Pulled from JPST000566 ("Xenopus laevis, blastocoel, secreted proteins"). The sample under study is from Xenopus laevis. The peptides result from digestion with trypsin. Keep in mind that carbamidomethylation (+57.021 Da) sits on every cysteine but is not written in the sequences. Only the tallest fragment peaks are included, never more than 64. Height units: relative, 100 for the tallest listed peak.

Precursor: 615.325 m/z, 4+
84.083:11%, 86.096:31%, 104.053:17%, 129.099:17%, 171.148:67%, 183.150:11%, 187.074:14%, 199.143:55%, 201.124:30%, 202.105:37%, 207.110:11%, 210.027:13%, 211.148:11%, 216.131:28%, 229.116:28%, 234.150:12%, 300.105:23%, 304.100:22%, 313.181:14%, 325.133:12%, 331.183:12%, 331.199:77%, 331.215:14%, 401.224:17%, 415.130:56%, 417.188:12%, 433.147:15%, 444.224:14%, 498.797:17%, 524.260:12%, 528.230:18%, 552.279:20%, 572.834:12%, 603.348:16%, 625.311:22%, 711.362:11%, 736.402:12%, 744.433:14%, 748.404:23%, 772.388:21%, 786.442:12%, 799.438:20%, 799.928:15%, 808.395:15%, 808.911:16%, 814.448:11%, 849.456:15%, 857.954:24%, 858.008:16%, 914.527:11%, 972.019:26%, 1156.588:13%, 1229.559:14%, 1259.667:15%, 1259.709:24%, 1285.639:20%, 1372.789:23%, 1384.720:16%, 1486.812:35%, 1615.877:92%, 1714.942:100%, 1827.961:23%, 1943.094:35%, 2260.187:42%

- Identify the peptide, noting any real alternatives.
  VVEGMDIVENLDRLGSQSGKPSK (0.99)

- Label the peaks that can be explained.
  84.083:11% [Imm-K-NH3], 86.096:31% [Imm-L/I], 104.053:17% [Imm-M], 129.099:17% [unknown], 171.148:67% [a2], 183.150:11% [unknown], 187.074:14% [int. EG], 199.143:55% [b2], 201.124:30% [unknown], 202.105:37% [unknown], 207.110:11% [unknown], 210.027:13% [unknown], 211.148:11% [unknown], 216.131:28% [y2-H2O], 229.116:28% [unknown], 234.150:12% [y2], 300.105:23% [unknown], 304.100:22% [int. GMD], 313.181:14% [y3-H2O], 325.133:12% [unknown], 331.183:12% [unknown], 331.199:77% [y3], 331.215:14% [unknown], 401.224:17% [y8-NH3 2+], 415.130:56% [unknown], 417.188:12% [int. VEGM], 433.147:15% [int. EGMD], 444.224:14% [unknown], 498.797:17% [unknown], 524.260:12% [unknown], 528.230:18% [unknown], 552.279:20% [unknown], 572.834:12% [y11 2+], 603.348:16% [y6], 625.311:22% [unknown], 711.362:11% [unknown], 736.402:12% [unknown], 744.433:14% [unknown], 748.404:23% [unknown], 772.388:21% [unknown], 786.442:12% [unknown], 799.438:20% [y15-H2O 2+], 799.928:15% [y15-NH3 2+], 808.395:15% [y15 2+], 808.911:16% [y15 2+ iso1], 814.448:11% [unknown], 849.456:15% [y16-NH3 2+], 857.954:24% [y16 2+], 858.008:16% [unknown], 914.527:11% [y17 2+], 972.019:26% [b18 2+], 1156.588:13% [b22 2+], 1229.559:14% [unknown], 1259.667:15% [y12], 1259.709:24% [unknown], 1285.639:20% [unknown], 1372.789:23% [y13], 1384.720:16% [unknown], 1486.812:35% [y14], 1615.877:92% [y15], 1714.942:100% [y16], 1827.961:23% [y17], 1943.094:35% [y18], 2260.187:42% [y21]

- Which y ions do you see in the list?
  y2, y3, y6, y11, y12, y13, y14, y15, y16, y17, y18 and y21.

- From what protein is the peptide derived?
  Peptidyl-prolyl cis-trans isomerase (ppia.S, Q8AVP8), residues 132 to 154 (not unique: other genes encoding it, 1).

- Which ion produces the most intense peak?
  The annotation at m/z 1714.942 is y16, which stands for the last 16 residues (VENLDRLGSQSGKPSK), charge 1+.

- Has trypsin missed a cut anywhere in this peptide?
  The chain stayed uncut after R13, which makes 1.